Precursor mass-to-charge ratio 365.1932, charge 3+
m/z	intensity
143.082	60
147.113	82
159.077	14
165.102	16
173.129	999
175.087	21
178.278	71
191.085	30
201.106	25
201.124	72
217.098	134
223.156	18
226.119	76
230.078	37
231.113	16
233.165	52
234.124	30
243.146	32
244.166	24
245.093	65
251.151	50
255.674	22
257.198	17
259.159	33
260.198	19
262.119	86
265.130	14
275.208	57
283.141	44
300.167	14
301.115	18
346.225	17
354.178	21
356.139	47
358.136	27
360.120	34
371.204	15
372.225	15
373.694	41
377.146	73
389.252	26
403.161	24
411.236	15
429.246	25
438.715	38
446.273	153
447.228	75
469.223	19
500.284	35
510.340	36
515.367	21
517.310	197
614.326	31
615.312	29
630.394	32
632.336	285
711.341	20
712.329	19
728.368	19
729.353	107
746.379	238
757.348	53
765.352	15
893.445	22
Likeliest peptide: SLFNDAGNKK (prob. 99%)
Theoretical neutral mass: 1092.5564 Da
Bonds covered: 8 of 9
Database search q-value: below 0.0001
Taxon: Homo sapiens
Measured neutral mass: 1092.558 Da
Annotated peaks: 147.113 (y1) | 275.208 (y2) | 389.252 (y3) | 446.273 (y4) | 517.310 (y5) | 259.159 (y5(2+)) | 632.336 (y6) | 746.379 (y7) | 373.694 (y7(2+)) | 893.445 (y8) | 447.228 (y8(2+)) | 201.124 (b2) | 257.198 (y2-H2O) | 372.225 (y3-NH3) | 429.246 (y4-NH3) | 500.284 (y5-NH3) | 614.326 (y6-H2O) | 615.312 (y6-NH3) | 728.368 (y7-H2O) | 729.353 (y7-NH3) | 438.715 (y8-NH3(2+)) | 173.129 (a2) | 230.078 (internal ND) | 234.124 (internal FN-CO) | 243.146 (internal NK) | 262.119 (internal FN) | 300.167 (internal GNK) | 301.115 (internal NDA) | 358.136 (internal NDAG) | 371.204 (internal AGNK) | 377.146 (internal FND)

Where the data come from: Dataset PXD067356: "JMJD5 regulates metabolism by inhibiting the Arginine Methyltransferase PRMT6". Species in the dataset: Homo sapiens and Mus musculus. The sample: genotype: JMJD5 wild type. Protease: trypsin. The fragmentation method was HCD, and the measurements were made on Orbitrap Fusion Lumos.